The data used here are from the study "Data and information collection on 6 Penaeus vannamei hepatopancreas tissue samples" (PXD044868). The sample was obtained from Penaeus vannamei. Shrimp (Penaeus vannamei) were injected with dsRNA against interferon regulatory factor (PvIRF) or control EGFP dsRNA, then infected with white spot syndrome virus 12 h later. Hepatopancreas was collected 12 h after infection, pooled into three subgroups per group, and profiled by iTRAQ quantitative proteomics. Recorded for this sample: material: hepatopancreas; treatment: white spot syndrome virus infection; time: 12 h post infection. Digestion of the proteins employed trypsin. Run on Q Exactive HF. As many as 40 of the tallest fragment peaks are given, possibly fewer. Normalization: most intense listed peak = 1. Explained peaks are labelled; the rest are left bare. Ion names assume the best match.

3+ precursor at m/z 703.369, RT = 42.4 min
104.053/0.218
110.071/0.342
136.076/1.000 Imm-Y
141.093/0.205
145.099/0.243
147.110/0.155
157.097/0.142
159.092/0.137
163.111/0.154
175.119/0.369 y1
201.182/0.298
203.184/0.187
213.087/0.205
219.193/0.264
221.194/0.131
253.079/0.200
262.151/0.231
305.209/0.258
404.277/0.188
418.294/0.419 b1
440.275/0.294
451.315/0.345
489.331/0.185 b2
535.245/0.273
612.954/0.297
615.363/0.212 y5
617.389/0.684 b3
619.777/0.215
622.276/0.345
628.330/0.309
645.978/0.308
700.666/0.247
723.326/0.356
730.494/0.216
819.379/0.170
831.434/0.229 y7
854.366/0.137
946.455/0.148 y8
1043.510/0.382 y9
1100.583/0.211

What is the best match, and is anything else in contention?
{"[+304.2054]-IAQIYGDPDTDNINVR": "secure"}

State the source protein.
Dystroglycan 1 (C7M84_010936, A0A3R7M210), residues 504 to 519.